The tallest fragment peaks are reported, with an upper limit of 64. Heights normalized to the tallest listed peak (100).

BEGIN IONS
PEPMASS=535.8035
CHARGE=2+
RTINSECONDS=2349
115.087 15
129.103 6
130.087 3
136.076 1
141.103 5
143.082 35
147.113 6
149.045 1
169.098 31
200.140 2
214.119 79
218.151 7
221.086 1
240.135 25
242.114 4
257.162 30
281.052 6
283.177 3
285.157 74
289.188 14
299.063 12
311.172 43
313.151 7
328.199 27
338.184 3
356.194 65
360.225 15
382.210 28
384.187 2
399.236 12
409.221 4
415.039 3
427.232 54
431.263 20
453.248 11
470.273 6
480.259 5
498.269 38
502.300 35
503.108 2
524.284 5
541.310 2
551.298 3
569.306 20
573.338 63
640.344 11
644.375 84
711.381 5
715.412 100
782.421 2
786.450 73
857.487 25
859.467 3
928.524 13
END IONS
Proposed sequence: AAAAAAAAAAAAAK [almost certain]
Modified residues: none | Formula: C45H79N15O15 | Calculated mass: 1069.5880 Da | Precursor mass error: +4.1 ppm | Intensity explained: 83% | Backbone bonds with an ion: 12 of 13 | Species: Homo sapiens | Neutral mass: 1069.592 Da | Order taken from the database: none
Labelled peaks: 147.113 = y1 | 218.151 = y2 | 289.188 = y3 | 360.225 = y4 | 431.263 = y5 | 502.300 = y6 | 573.338 = y7 | 644.375 = y8 | 715.412 = y9 | 786.450 = y10 | 857.487 = y11 | 928.524 = y12 | 143.082 = b2 | 214.119 = b3 | 285.157 = b4 | 356.194 = b5 | 427.232 = b6 | 498.269 = b7 | 569.306 = b8 | 640.344 = b9 | 711.381 = b10 | 782.421 = b11 | 129.103 = y1-H2O | 130.087 = y1-NH3 | 200.140 = y2-H2O | 338.184 = b5-H2O | 409.221 = b6-H2O | 480.259 = b7-H2O | 551.298 = b8-H2O | 115.087 = a2 | 257.162 = a4 | 328.199 = a5 | 399.236 = a6 | 470.273 = a7 | 541.310 = a8

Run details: The sample was taken from Homo sapiens. Fragmentation by HCD.